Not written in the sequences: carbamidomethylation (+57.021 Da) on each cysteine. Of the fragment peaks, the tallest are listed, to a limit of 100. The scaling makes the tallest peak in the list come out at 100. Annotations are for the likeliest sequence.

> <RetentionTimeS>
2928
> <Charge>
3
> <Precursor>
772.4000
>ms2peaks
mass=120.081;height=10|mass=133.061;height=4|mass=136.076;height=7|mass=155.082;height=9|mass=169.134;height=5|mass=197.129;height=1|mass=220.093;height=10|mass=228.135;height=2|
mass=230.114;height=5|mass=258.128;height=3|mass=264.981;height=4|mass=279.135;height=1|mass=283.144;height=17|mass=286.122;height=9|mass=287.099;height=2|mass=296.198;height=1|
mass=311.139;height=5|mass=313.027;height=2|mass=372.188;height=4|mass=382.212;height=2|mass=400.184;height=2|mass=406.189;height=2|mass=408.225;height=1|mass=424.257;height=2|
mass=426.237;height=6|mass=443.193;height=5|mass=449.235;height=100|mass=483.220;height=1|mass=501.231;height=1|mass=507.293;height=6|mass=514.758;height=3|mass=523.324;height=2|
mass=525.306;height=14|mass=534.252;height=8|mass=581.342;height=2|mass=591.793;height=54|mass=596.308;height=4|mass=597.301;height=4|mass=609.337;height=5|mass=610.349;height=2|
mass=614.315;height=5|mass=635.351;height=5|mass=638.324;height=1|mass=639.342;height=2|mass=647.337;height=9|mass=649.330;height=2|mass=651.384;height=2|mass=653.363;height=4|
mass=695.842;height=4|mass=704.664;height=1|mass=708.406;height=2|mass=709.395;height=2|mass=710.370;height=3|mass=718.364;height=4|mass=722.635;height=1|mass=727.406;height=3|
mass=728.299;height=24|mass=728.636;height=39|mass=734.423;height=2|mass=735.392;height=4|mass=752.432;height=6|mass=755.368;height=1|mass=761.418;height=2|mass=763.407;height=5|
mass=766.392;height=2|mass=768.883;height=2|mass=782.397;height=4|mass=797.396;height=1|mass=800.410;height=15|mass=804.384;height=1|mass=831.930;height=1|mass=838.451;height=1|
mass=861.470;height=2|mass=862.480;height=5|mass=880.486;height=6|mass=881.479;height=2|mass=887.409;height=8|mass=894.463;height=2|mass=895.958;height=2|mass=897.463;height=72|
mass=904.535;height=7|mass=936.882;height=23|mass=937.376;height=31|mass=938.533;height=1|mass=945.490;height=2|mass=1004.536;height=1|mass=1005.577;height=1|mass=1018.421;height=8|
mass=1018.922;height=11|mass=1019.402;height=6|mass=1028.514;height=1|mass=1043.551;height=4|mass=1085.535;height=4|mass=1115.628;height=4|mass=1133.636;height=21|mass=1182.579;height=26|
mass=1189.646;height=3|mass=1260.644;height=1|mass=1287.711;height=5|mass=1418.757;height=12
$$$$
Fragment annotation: 449.235 y8^2 | 897.463 y8 | 591.793 y11^2 | 1182.579 y11 | 1133.636 b13 | 800.410 y7 | 525.306 b6 | 1418.757 b16 | 155.082 internal GP | 286.122 internal PGM | 752.432 b9 | 426.237 b5 | 507.293 b6-H2O | 880.486 b10 | 1287.711 b15 | 169.134 internal PV-CO | 635.351 b8-H2O | 230.114 b3 | 862.480 b10-H2O | 653.363 b8 | 782.397 y15^2 | 1085.535 y10 | 718.364 y14^2 | 1115.628 b13-H2O | 1043.551 y21^2 | 514.758 y9^2 | 945.490 y19^2 | 895.958 y18^2 | 382.212 internal VQGP | 734.423 b9-H2O | 424.257 internal PVVGA | 228.135 internal VQ | 523.324 internal PVVGAV | 408.225 b5-H2O | 296.198 internal PVV | 197.129 internal PV | 1028.514 y9 | 831.930 y16^2
Ranked matches:
1. GATPVVGAVQGPVPGMPPMTQAPR [probable]
PTMs: none
Formula: C101H167N29O29S2
Matched intensity: 56%
Neutral mass: 2314.178 Da

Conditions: The sample comes from Homo sapiens. The spectra were recorded with HCD fragmentation.